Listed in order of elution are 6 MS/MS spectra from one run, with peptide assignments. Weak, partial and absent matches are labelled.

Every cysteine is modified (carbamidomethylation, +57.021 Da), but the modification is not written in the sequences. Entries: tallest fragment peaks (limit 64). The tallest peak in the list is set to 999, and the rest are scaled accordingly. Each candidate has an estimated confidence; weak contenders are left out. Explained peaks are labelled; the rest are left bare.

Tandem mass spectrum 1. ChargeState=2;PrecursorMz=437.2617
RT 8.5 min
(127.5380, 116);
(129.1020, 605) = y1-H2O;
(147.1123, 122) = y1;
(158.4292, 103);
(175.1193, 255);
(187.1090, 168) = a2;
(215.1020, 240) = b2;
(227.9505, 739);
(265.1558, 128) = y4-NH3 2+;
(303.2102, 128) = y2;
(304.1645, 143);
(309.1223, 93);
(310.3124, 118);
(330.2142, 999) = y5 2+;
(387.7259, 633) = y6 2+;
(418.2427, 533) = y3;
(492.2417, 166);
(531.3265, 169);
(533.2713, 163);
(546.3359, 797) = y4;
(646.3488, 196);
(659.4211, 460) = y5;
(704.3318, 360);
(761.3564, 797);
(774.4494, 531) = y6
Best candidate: VDIKDRK
Match probability: 95%
Precursor error: +1.0 ppm

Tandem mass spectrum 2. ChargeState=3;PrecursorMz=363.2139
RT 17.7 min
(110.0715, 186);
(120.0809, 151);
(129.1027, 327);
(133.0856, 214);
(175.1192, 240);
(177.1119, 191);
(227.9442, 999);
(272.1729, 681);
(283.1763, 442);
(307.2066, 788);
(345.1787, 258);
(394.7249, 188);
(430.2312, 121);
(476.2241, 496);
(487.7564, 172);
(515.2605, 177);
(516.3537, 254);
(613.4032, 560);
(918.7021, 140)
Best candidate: unidentified

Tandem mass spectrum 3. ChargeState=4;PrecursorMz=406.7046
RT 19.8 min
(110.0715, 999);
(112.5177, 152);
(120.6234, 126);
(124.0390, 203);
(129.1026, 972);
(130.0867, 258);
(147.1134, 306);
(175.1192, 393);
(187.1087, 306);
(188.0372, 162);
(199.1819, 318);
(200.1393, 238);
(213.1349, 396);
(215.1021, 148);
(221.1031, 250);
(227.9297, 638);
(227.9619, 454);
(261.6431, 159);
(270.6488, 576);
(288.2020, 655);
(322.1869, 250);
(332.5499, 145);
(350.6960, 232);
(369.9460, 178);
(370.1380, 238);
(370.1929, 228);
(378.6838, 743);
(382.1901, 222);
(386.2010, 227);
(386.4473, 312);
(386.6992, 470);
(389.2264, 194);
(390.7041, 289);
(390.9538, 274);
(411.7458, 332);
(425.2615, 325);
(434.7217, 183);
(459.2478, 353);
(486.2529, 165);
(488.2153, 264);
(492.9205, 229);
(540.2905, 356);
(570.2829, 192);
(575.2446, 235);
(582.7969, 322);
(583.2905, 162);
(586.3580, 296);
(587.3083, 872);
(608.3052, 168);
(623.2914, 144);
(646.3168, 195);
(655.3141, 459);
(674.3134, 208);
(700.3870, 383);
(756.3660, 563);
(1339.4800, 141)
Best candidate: unknown

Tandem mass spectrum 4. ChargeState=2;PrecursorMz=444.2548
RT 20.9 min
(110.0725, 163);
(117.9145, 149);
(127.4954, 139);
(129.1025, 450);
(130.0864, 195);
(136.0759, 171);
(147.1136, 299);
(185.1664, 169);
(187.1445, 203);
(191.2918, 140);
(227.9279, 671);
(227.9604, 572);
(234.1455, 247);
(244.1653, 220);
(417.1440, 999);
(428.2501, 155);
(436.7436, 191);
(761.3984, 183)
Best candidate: no peptide assigned

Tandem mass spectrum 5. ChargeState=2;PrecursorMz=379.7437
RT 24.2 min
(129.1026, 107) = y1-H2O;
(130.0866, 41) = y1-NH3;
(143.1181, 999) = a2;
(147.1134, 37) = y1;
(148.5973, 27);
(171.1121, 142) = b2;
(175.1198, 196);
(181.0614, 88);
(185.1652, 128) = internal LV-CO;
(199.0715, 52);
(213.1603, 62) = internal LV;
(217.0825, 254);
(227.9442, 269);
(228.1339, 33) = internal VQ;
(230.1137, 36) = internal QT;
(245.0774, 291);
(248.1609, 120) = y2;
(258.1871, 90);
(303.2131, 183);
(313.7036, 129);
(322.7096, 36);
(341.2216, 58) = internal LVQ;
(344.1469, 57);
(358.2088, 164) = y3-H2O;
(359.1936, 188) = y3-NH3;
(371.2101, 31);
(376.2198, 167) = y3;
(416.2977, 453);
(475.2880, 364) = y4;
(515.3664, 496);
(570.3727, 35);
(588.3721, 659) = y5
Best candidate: GILVQTK
Match probability: 95%
Precursor error: +4.0 ppm

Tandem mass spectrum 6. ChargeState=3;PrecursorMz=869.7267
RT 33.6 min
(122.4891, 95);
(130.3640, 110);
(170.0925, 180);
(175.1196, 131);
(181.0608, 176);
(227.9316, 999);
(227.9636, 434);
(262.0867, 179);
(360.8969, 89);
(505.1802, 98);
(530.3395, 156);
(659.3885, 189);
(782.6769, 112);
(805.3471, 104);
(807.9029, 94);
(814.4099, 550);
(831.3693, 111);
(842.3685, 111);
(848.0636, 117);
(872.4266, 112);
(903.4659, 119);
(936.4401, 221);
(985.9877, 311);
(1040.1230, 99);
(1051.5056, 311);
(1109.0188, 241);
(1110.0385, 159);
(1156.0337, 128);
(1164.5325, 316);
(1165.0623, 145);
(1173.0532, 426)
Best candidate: unassigned

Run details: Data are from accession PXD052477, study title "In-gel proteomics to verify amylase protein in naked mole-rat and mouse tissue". Organisms in this study: Mus musculus and Heterocephalus glaber. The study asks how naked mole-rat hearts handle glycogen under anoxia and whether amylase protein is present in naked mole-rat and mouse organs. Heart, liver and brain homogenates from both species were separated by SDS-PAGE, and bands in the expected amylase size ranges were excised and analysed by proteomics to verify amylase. Sample conditions: extract: in-gel tryptic digest. Peptides were generated by digestion with trypsin. Run on Orbitrap Exploris 480, fragmented with HCD.